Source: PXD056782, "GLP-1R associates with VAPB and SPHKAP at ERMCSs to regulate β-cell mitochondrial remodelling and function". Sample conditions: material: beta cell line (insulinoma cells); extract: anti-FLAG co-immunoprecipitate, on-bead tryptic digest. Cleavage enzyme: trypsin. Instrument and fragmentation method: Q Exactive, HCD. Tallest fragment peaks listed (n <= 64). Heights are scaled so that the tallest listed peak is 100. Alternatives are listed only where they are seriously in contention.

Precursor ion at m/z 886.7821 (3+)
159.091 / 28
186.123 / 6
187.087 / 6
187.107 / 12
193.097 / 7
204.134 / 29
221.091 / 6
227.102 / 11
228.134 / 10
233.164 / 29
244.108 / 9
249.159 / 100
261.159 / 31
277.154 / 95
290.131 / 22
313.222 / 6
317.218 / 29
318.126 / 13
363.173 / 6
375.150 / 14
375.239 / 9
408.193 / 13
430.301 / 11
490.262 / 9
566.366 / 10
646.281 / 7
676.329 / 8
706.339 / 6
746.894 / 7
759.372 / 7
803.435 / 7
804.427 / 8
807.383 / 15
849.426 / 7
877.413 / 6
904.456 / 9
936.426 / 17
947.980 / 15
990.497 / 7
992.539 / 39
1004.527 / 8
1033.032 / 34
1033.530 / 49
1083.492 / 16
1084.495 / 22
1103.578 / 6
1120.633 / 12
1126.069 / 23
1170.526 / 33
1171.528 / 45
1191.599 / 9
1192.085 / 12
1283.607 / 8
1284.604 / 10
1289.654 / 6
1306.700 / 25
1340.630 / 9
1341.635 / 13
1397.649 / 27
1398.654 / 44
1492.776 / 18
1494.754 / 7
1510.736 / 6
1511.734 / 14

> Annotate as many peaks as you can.
204.134  y2
317.218  y3
430.301  y4
992.539  y9
1120.633  y10
1306.700  y12
1492.776  y13
746.894  y13++
803.435  y14++
904.456  y16++
947.980  y17++
1004.527  y18++
1033.032  y19++
1126.069  y20++
1191.599  y21++
277.154  b2
408.193  b3
186.123  y2-H2O
187.107  y2-NH3
249.159  a2
244.108  internal-WG
290.131  internal-MW-CO
318.126  internal-MW
375.150  internal-MWG
676.329  internal-PNTSYI
159.091  immonium W
1033.530  y19++ isotope

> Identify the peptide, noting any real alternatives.
YLMWGLSSDLWGEKPNTSYIIGK
How sure: 99%